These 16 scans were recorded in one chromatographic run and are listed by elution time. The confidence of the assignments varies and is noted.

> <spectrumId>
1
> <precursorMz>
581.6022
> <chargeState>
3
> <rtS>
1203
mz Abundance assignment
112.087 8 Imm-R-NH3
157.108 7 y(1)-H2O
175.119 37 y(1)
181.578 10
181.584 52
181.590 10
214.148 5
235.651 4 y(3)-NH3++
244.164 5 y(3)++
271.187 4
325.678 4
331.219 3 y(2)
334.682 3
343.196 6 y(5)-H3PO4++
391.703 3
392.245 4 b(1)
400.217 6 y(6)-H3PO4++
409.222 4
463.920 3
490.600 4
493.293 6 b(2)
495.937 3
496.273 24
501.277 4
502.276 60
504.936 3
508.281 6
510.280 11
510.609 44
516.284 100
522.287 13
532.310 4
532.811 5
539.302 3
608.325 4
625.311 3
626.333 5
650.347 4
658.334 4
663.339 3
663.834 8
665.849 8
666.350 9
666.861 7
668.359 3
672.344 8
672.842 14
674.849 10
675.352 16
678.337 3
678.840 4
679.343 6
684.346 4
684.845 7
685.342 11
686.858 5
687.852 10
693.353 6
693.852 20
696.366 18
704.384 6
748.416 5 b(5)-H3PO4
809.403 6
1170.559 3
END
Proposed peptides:
1. [TMTpro]-STS[Phospho]VSNS[Phospho]ERRR (low)
2. [TMTpro]-STSVS[Phospho]NS[Phospho]ERRR (very low)
Too few site-determining ions to place the modification firmly.
Neutral mass: 1741.785 Da

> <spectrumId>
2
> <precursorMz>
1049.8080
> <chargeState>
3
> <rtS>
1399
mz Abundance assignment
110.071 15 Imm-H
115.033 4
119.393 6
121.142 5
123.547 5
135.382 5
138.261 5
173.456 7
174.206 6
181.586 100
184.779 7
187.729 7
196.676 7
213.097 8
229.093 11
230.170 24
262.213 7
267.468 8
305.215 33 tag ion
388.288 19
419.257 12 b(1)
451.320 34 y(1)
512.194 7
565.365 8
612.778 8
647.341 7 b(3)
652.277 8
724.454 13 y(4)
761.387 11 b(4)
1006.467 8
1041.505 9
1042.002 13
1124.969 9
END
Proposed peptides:
1. [TMTpro]-NNNNNS[Phospho]SSSNNNNHNANNNSSVK[TMTpro] (very low)
2. [TMTpro]-NNNNNSS[Phospho]SSNNNNHNANNNSSVK[TMTpro] (very low)
3. [TMTpro]-NNNNNSSS[Phospho]SNNNNHNANNNSSVK[TMTpro] (very low)
4. [TMTpro]-NNNNNSSSS[Phospho]NNNNHNANNNSSVK[TMTpro] (very low)
Too few site-determining ions to place the modification firmly.
Neutral mass: 3146.402 Da

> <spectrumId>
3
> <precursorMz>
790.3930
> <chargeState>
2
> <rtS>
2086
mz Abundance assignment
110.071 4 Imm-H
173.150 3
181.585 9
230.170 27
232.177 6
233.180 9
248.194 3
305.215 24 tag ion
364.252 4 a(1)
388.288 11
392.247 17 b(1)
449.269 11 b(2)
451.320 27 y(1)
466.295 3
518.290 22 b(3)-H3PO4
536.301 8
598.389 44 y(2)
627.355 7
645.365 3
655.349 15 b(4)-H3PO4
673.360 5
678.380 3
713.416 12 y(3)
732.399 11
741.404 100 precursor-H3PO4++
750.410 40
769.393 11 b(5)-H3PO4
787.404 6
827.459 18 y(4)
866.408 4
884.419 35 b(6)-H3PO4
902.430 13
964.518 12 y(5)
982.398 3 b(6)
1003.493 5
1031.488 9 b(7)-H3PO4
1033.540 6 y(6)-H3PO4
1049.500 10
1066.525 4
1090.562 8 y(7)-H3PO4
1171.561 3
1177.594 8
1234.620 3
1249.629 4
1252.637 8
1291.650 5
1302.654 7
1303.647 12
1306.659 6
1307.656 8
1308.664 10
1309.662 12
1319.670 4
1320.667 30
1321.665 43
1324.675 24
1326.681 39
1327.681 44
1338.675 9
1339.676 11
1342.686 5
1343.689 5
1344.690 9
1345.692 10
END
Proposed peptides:
1. [TMTpro]-SGS[Phospho]HNDFK[TMTpro] (very high)
Precursor error: +1.6 ppm
From protein: Putative E3 ubiquitin-protein ligase protein PFF1365c (PFF1365c, C6KTB7)
Neutral mass: 1578.771 Da

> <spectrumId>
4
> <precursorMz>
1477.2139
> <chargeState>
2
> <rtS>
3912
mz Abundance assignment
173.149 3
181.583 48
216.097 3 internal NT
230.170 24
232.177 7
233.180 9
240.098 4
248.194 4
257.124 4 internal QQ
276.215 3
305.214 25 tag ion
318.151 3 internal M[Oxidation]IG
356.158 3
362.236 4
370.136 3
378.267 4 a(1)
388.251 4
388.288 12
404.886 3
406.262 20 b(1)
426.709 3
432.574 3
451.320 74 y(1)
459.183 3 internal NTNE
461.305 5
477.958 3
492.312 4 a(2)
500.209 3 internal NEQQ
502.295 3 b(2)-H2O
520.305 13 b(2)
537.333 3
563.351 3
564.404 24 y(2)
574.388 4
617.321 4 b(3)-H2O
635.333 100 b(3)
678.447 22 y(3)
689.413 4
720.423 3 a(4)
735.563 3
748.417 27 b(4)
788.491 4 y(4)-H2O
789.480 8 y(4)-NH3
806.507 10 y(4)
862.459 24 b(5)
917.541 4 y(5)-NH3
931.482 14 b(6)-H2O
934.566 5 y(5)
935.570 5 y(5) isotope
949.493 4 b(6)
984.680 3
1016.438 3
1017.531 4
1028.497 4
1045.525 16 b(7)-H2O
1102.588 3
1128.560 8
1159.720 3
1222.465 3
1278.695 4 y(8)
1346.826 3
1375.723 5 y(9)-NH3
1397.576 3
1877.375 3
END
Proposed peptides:
1. [TMTpro]-TNDINSNM[Oxidation]IGT[Phospho]NTNEQQNIK[TMTpro] (moderate)
2. [TMTpro]-TNDINS[Phospho]NM[Oxidation]IGTNTNEQQNIK[TMTpro] (very low)
Too few site-determining ions to place the modification firmly.
From protein: Zinc finger protein, putative (PF3D7_1358500, Q8IDC0)
Neutral mass: 2952.413 Da

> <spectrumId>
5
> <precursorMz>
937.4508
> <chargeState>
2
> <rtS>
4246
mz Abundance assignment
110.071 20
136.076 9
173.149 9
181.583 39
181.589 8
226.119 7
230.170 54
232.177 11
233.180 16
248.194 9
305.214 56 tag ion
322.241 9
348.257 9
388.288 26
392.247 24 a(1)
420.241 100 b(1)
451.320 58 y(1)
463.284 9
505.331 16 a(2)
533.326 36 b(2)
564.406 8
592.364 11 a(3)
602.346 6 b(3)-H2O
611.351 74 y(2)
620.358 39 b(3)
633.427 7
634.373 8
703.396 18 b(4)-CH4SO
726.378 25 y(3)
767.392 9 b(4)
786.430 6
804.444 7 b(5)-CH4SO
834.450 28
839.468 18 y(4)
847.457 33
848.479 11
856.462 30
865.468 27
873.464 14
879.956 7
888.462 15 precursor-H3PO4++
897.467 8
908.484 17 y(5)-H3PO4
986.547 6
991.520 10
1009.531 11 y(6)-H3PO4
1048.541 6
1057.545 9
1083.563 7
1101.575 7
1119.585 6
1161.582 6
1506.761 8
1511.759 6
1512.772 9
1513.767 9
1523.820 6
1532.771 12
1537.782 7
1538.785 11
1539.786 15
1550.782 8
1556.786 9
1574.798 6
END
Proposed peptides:
1. [TMTpro]-DLSM[Oxidation]TS[Phospho]LDC[Carbamidomethyl]K[TMTpro] (high)
2. [TMTpro]-DLSM[Oxidation]T[Phospho]SLDC[Carbamidomethyl]K[TMTpro] (very low)
Too few site-determining ions to place the modification firmly.
Precursor error: +0.6 ppm
From protein: Putative E3 ubiquitin-protein ligase protein PFF1365c (PFF1365c, C6KTB7)
Neutral mass: 1872.887 Da

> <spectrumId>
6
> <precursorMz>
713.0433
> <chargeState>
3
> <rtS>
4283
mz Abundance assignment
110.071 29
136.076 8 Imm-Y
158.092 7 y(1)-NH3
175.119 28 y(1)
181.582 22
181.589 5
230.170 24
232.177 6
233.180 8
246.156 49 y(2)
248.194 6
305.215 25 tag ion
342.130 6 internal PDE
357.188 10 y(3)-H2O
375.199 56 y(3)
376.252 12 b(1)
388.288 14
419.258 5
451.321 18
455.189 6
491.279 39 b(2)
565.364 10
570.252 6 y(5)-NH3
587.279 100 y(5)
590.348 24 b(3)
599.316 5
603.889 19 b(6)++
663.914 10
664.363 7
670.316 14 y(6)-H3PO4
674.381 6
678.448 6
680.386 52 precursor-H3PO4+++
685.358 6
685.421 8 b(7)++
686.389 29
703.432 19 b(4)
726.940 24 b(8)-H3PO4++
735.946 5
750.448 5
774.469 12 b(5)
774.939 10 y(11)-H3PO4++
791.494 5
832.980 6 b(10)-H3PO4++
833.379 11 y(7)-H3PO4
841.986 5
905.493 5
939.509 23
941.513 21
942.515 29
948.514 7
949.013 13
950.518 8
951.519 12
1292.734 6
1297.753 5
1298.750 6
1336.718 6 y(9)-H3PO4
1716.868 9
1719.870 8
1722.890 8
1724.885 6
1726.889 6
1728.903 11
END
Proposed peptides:
1. [TMTpro]-ADVIAK[TMTpro]YT[Phospho]PDEAR (very high)
Precursor error: -1.5 ppm
From protein: Eukaryotic translation initiation factor 4C (PF3D7_1143400, Q8IHT2)
Neutral mass: 2136.108 Da

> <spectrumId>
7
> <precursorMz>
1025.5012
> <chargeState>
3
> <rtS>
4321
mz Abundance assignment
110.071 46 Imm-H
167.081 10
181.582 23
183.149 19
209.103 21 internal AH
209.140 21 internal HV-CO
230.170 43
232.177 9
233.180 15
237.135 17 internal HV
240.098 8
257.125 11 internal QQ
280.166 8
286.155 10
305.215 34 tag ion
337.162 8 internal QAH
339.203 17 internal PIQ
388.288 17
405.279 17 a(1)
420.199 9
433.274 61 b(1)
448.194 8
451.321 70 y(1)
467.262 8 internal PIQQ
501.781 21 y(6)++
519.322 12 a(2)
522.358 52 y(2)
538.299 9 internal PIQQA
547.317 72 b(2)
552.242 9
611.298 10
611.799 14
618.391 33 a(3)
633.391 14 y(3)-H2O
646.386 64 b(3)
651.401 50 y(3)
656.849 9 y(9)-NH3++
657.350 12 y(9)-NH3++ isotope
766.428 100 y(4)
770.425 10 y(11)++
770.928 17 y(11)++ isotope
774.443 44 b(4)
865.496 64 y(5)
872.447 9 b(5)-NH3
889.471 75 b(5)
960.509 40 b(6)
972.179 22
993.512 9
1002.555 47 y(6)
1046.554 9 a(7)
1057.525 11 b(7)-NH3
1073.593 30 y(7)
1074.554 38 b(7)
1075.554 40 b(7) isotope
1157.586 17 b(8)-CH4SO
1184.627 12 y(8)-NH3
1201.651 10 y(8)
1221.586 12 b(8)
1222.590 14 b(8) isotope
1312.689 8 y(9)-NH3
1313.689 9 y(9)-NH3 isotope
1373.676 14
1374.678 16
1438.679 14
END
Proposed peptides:
1. [TMTpro]-QNVQDANM[Oxidation]FS[Phospho]PIQQAHVDEAK[TMTpro] (very high)
Precursor error: -0.3 ppm
From protein: DNA-directed RNA polymerase subunit (PF3D7_0318200, O77375)
Neutral mass: 3073.482 Da

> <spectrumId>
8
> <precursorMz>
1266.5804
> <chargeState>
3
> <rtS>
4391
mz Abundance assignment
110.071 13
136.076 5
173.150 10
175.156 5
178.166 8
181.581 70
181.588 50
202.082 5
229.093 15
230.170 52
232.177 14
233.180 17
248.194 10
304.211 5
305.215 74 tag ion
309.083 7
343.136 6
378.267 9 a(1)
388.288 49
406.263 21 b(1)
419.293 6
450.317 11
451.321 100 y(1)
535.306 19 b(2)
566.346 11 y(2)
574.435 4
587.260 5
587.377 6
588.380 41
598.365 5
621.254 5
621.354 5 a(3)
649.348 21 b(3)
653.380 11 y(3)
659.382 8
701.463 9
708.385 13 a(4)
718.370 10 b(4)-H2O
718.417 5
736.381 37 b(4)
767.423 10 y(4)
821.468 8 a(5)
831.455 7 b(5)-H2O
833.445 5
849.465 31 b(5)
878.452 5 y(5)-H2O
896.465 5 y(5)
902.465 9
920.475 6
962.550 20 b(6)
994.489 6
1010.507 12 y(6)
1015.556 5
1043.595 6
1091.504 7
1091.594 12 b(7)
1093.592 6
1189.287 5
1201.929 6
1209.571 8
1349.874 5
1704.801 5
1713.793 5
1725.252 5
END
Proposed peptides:
1. [TMTpro]-TENSLLENNS[Phospho]NENK[TMTpro]S[Phospho]ETDNENSDK[TMTpro] (low)
2. [TMTpro]-TENSLLENNS[Phospho]NENK[TMTpro]SET[Phospho]DNENSDK[TMTpro] (very low)
3. [TMTpro]-TENSLLENNSNENK[TMTpro]S[Phospho]ET[Phospho]DNENSDK[TMTpro] (very low)
Too few site-determining ions to place the modification firmly.
From protein: Tetratricopeptide repeat protein, putative (PF3D7_1241900, Q8I510)
Neutral mass: 3796.719 Da

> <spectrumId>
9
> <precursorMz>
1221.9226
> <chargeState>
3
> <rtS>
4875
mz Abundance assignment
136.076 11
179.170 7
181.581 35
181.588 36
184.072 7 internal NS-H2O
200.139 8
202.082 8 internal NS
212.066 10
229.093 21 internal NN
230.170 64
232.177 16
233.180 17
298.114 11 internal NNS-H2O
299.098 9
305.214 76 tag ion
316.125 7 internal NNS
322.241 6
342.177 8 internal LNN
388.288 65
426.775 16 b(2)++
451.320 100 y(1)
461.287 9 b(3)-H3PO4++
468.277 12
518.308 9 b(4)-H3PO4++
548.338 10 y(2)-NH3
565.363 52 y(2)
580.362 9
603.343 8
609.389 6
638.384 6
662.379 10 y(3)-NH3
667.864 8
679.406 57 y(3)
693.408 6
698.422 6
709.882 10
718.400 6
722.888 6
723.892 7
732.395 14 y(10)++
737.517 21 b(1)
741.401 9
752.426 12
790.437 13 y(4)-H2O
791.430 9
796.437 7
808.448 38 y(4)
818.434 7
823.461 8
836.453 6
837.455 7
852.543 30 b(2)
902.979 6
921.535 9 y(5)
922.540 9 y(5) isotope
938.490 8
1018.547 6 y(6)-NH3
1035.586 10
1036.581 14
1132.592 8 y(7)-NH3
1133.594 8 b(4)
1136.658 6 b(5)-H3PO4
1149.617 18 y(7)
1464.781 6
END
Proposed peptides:
1. [TMTpro]-K[TMTpro]DS[Phospho]NTS[Phospho]EQLNNSNNSLNNLENNK[TMTpro] (low)
2. [TMTpro]-K[TMTpro]DS[Phospho]NTSEQLNNS[Phospho]NNSLNNLENNK[TMTpro] (very low)
3. [TMTpro]-K[TMTpro]DS[Phospho]NTSEQLNNSNNS[Phospho]LNNLENNK[TMTpro] (very low)
Too few site-determining ions to place the modification firmly.
From protein: DUF726-domain-containing protein (PF3D7_1205900, Q8I5Y6)
Neutral mass: 3662.746 Da

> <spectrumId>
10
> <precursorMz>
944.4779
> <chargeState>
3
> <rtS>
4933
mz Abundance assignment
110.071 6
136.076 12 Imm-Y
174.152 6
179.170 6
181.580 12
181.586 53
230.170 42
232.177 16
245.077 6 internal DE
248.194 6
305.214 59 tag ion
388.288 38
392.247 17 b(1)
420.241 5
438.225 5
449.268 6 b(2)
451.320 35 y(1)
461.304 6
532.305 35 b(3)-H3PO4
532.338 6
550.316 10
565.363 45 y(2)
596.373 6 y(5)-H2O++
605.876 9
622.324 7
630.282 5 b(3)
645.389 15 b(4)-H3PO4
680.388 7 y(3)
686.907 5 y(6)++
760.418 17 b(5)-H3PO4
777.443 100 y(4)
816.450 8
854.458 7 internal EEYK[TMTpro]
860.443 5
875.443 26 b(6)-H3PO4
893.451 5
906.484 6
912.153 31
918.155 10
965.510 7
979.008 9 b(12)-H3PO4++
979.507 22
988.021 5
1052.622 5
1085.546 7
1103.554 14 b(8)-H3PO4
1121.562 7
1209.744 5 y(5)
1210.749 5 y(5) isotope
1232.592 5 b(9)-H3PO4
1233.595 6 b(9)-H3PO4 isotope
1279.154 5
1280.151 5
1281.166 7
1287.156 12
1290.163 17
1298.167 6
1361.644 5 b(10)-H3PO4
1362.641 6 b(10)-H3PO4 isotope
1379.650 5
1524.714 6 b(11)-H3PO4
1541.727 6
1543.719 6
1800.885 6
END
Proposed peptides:
1. [TMTpro]-SGT[Phospho]LDDIDEEYK[TMTpro]PDNK[TMTpro] (very high)
Precursor error: +0.8 ppm
From protein: Protein phosphatase inhibitor 2 (PF3D7_0320000, C0H480)
Neutral mass: 2830.412 Da

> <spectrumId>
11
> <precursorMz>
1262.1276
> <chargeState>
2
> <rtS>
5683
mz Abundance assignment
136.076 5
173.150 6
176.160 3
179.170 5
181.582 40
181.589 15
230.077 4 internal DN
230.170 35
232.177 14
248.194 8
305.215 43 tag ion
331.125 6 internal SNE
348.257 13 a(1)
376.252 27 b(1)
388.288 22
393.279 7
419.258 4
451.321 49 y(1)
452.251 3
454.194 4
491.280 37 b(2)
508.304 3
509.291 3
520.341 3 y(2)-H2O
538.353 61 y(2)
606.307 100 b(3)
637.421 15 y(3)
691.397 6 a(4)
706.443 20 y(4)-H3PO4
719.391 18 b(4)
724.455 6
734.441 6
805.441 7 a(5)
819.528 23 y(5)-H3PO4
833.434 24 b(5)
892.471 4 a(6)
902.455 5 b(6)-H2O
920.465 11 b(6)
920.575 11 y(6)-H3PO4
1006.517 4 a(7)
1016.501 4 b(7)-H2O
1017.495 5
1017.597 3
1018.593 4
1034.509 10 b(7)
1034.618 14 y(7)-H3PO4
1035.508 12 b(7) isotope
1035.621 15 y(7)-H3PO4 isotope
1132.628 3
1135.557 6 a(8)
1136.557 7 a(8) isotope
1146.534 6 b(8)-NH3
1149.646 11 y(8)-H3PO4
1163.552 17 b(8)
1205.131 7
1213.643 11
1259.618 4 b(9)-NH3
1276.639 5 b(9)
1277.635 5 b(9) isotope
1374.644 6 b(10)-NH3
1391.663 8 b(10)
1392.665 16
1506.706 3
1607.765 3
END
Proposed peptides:
1. [TMTpro]-ADDLNSNELDNTLS[Phospho]VSK[TMTpro] (high)
2. [TMTpro]-ADDLNSNELDNT[Phospho]LSVSK[TMTpro] (very low)
Too few site-determining ions to place the modification firmly.
Precursor error: +0.3 ppm
From protein: DNA topoisomerase 2 (PF3D7_1433500, Q8ILC8)
Neutral mass: 2522.241 Da

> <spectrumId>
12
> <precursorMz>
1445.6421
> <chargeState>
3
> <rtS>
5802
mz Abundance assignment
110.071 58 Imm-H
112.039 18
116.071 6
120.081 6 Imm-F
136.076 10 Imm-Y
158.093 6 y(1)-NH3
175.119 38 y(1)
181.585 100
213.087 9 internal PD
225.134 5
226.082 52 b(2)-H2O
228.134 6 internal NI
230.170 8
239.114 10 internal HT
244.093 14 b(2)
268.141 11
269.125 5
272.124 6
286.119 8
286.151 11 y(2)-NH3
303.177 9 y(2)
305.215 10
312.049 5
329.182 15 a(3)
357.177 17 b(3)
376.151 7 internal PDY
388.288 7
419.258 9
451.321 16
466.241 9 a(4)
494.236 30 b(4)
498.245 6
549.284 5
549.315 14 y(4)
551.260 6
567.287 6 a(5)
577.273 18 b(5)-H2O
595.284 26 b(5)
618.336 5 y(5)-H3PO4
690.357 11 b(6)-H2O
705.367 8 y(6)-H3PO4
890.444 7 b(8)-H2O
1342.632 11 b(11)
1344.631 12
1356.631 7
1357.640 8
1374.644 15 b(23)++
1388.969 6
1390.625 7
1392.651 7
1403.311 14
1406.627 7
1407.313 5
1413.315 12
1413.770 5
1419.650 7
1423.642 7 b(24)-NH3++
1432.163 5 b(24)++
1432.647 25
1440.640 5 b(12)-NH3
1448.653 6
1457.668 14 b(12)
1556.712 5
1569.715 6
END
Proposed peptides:
1. [Acetyl]-SNIHTLAEYRDDYAENTPFNRTPDYYQSQSS[Phospho]FVQR (moderate)
2. [Acetyl]-SNIHTLAEYRDDYAENTPFNRTPDYYQSQS[Phospho]SFVQR (very low)
3. [Acetyl]-SNIHTLAEYRDDYAENT[Phospho]PFNRTPDYYQSQSSFVQR (very low)
Too few site-determining ions to place the modification firmly.
From protein: Rhomboid-like protease (PF3D7_1114100.1, Q8IIM2)
Neutral mass: 4333.904 Da

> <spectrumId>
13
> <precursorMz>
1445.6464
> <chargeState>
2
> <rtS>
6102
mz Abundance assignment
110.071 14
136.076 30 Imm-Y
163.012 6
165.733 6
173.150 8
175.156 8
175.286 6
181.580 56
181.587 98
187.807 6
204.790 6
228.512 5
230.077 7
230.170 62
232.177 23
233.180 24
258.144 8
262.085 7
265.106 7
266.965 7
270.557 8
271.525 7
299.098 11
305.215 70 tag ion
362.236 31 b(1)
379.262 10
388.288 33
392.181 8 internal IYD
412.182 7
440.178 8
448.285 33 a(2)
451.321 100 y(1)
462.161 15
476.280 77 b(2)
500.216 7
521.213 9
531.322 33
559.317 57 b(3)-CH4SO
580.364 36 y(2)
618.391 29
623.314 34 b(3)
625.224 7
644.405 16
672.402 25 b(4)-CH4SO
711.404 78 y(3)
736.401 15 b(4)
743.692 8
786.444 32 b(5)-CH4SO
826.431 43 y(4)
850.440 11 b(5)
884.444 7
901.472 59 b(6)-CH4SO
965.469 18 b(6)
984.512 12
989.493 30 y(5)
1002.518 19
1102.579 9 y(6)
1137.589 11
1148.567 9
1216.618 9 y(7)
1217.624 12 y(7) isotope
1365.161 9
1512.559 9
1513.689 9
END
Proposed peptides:
1. [TMTpro]-GNM[Oxidation]INDT[Phospho]YYSDNIYDMEK[TMTpro] (low)
2. [TMTpro]-GNM[Oxidation]INDTYYS[Phospho]DNIYDMEK[TMTpro] (very low)
3. [TMTpro]-GNM[Oxidation]INDTY[Phospho]YSDNIYDMEK[TMTpro] (very low)
Too few site-determining ions to place the modification firmly.
From protein: Cyclic amine resistance locus protein (PF3D7_0321900, C0H483)
Neutral mass: 2889.278 Da

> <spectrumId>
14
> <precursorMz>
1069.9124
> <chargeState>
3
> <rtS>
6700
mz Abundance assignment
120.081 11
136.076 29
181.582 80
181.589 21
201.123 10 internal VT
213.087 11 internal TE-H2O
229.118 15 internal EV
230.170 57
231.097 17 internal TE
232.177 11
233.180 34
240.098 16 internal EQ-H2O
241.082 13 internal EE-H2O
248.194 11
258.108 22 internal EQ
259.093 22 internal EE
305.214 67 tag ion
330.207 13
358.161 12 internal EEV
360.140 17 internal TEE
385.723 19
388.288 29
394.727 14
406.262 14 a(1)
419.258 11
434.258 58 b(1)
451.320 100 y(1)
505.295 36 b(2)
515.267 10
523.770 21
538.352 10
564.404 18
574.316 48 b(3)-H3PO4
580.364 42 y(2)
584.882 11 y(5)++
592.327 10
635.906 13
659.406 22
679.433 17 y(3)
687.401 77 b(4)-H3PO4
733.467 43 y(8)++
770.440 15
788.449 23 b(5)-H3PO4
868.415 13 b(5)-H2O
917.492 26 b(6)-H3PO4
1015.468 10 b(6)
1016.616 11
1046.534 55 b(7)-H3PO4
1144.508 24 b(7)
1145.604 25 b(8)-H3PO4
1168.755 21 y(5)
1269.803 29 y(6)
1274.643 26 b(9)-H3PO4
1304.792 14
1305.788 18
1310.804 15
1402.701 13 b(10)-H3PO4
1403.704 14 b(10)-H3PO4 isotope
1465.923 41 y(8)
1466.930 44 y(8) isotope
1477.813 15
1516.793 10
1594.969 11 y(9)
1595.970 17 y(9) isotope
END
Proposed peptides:
1. [TMTpro]-EAS[Phospho]ITEEVEQIEPVTGK[TMTpro]VEK[TMTpro] (moderate)
2. [TMTpro]-EASIT[Phospho]EEVEQIEPVTGK[TMTpro]VEK[TMTpro] (very low)
Too few site-determining ions to place the modification firmly.
From protein: Antigen 332, DBL-like protein (PF3D7_1149000, Q8IHN4)
Neutral mass: 3206.715 Da

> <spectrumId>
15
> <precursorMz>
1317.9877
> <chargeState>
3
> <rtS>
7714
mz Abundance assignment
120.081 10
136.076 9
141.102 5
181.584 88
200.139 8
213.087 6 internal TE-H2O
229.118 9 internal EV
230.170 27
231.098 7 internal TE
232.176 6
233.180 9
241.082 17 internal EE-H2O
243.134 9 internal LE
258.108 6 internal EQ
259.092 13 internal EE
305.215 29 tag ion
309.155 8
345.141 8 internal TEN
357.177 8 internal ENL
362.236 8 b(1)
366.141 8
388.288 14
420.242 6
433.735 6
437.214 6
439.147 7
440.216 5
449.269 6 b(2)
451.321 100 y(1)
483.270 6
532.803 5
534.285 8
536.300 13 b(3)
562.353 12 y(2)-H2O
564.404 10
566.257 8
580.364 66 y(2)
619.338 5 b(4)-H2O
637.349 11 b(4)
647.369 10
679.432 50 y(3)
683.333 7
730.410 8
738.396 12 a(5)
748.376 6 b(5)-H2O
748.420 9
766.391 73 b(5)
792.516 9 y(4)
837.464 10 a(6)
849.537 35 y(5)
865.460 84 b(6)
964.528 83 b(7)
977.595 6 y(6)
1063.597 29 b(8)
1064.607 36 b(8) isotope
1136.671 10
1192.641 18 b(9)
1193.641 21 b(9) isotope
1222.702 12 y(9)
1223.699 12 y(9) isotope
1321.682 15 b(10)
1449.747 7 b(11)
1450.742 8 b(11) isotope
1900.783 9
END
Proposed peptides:
1. [TMTpro]-GSSTEVVVEEQGS[Phospho]VTENLLEEESASQGIVEK[TMTpro] (low)
2. [TMTpro]-GSSTEVVVEEQGSVT[Phospho]ENLLEEESASQGIVEK[TMTpro] (very low)
3. [TMTpro]-GSSTEVVVEEQGSVTENLLEEESAS[Phospho]QGIVEK[TMTpro] (very low)
4. [TMTpro]-GSSTEVVVEEQGSVTENLLEEES[Phospho]ASQGIVEK[TMTpro] (very low)
Too few site-determining ions to place the modification firmly.
From protein: Antigen 332, DBL-like protein (PF3D7_1149000, Q8IHN4)
Neutral mass: 3950.941 Da

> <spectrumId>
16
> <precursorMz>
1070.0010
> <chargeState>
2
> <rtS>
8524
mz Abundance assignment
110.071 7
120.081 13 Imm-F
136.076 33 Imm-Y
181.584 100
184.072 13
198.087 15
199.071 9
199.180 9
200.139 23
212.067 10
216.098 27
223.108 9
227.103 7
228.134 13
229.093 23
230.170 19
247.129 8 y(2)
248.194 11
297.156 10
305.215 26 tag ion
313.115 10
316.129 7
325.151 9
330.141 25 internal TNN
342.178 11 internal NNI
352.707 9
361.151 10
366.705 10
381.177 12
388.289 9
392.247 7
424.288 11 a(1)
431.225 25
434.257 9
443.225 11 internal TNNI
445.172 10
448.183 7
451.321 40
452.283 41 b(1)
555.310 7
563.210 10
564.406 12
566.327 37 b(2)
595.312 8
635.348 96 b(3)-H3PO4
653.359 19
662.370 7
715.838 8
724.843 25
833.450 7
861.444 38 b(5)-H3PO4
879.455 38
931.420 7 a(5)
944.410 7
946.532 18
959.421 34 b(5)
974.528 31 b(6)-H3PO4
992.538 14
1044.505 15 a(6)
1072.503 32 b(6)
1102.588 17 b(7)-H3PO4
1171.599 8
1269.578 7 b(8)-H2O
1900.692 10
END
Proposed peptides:
1. [TMTpro]-FNS[Phospho]PEIQSYTNNILD (very high)
Precursor error: -0.9 ppm
From protein: N-acetyltransferase, GNAT family, putative (PF3D7_1437000, Q8IL96)
Neutral mass: 2137.987 Da

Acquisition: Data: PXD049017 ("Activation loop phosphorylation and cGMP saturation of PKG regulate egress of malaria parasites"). Sample organism: Plasmodium falciparum 3D7. Protease for the digest: trypsin. Which instrument and fragmentation? Orbitrap Eclipse and HCD.